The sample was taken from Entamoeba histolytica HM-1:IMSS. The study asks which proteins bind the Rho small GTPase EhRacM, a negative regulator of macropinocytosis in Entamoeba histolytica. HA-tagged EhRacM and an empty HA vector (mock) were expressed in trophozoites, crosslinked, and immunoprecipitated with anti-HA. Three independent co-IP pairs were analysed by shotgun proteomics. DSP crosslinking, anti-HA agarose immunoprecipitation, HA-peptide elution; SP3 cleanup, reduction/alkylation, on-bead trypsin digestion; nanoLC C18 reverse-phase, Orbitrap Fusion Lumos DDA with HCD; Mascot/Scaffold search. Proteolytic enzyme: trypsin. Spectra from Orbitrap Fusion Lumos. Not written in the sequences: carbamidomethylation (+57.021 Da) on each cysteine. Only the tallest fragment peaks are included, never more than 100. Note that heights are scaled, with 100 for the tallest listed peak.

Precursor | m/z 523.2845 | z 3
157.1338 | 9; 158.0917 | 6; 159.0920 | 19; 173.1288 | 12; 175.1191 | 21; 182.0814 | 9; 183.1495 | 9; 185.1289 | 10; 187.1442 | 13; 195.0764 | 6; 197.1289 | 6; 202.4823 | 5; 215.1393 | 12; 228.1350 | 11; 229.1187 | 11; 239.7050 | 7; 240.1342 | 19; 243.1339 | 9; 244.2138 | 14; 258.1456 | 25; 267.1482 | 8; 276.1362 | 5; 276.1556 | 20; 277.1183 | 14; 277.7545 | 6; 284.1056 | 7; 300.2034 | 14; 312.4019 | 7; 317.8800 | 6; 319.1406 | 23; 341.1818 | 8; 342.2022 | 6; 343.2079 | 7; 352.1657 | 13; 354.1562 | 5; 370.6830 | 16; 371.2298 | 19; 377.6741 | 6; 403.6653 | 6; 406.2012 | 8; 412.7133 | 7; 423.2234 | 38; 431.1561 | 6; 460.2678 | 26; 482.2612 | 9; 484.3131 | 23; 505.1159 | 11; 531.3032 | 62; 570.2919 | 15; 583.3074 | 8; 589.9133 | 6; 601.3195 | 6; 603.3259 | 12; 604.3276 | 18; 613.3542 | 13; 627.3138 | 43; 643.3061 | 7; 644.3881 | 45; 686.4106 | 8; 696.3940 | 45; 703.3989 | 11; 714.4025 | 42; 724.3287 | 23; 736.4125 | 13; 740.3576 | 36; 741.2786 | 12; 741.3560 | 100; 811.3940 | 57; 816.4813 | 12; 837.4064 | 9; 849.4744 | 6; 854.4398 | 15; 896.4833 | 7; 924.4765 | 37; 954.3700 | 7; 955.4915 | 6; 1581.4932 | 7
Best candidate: KELIETLNGFFEK [99%]
Mods: none
Molecular formula: C73H114N16O22
Calculated monoisotopic mass: 1566.8294 Da
Precursor mass error: +1.5 ppm
Explained intensity: 41%
Bonds covered: 10 of 12
Protein's organism: Entamoeba histolytica
Precursor neutral mass: 1566.832 Da
Annotated peaks: b2-H2O (240.13); b2 (258.15); y2 (276.16); int NGF (319.14); int GFF (352.17); b3 (371.23); y3-NH3 (406.20); y3 (423.22); b4 (484.31); y4 (570.29); b5 (613.35); y5 (627.31); a6 (686.41); b6-H2O (696.39); b6 (714.40); y6-NH3 (724.33); y6 (741.36); y7-NH3 (837.41); y7 (854.44); y8 (955.49)